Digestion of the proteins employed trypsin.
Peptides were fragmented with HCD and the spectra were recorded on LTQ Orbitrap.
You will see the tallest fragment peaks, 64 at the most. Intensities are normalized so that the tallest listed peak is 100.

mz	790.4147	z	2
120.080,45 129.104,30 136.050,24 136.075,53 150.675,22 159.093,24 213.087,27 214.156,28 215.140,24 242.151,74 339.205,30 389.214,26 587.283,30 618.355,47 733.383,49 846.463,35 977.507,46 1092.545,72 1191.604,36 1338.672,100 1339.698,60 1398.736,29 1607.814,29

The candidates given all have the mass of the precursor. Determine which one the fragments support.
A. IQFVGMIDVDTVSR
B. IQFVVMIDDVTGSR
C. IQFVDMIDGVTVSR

C fits best. Tally of matched b and y ions: 5 for A, 5 for B and 9 for C.

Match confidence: 99%
Fragment annotation: 1338.672 [y12], 242.151 [b2], 1092.545 [y10], 733.383 [y7], 618.355 [y6], 977.507 [y9], 120.080 [Imm-F], 1191.604 [y11], 846.463 [y8], 214.156 [a2], 389.214 [b3]